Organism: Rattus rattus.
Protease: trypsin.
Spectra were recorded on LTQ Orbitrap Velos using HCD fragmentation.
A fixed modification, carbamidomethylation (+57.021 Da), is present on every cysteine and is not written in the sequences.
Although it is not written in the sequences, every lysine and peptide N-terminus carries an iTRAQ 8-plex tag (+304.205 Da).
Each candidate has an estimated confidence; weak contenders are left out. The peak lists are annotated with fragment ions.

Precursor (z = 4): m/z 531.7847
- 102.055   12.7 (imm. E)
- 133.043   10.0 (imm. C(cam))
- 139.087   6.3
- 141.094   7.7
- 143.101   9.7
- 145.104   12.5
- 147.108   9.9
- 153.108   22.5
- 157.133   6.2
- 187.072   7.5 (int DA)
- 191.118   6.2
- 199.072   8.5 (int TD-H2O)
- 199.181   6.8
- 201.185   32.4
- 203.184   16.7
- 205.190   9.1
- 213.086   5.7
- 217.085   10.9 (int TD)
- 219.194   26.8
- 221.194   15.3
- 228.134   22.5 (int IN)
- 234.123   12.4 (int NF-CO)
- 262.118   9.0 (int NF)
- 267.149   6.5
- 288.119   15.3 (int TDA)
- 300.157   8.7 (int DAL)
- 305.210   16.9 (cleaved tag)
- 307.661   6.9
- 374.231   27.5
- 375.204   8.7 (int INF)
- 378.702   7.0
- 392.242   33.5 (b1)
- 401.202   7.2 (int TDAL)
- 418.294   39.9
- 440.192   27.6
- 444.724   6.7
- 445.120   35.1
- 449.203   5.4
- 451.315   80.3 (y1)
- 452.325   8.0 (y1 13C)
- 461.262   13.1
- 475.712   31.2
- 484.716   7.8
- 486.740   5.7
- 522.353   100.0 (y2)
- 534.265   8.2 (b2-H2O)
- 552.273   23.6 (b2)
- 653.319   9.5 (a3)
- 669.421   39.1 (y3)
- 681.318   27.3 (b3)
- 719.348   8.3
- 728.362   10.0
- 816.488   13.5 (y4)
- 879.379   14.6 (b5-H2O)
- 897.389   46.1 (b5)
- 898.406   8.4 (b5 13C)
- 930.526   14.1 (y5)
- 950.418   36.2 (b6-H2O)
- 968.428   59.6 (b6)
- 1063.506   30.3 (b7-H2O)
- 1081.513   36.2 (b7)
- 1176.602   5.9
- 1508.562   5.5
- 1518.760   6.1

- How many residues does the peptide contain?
  Length: 13 residues.

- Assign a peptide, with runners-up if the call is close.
  SCETDALINFFAK, probability 99%